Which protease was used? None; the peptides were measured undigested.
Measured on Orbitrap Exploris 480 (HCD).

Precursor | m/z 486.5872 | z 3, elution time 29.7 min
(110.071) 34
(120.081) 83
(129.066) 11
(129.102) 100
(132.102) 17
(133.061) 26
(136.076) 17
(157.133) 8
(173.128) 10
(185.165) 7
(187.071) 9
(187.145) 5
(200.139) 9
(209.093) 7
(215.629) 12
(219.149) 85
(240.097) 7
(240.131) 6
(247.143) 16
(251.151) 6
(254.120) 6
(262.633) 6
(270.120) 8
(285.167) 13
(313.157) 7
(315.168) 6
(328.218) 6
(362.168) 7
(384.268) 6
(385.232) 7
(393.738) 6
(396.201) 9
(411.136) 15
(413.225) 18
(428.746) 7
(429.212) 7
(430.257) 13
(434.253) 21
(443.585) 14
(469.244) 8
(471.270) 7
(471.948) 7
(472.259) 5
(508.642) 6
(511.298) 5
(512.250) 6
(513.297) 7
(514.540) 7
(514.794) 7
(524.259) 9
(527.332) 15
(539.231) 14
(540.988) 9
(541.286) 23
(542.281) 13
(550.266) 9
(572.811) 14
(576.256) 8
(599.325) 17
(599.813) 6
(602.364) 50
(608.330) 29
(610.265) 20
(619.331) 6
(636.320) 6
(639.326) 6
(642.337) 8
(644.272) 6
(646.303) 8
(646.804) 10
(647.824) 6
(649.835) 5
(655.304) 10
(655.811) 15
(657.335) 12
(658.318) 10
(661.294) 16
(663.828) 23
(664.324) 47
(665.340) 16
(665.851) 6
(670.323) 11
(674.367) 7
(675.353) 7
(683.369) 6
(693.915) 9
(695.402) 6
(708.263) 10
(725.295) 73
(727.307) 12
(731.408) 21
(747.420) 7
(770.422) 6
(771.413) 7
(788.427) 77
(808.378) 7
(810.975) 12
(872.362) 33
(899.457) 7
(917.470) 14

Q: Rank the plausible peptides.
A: GARQQEGESRLNL
How sure: firm, 99%
Lower-ranked matches: none

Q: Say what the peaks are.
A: b2 at 129.066, y1 at 132.102, b5-NH3^2 at 262.633, b3 at 285.167, a4 at 385.232, b4-NH3 at 396.201, b4 at 413.225, internal SRLN at 471.270, b5-NH3 at 524.259, b5 at 541.286, b10^2 at 550.266, y5 at 602.364, b12^2 at 663.828, y11^2 at 665.340, b6 at 670.323, y6 at 731.408, y7-H2O at 770.422, y7 at 788.427, y8-H2O at 899.457, y8 at 917.470

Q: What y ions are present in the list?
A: y1, y5, y6, y7, y8 and y11.

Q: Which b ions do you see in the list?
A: b2, b3, b4, b5, b6, b10 and b12.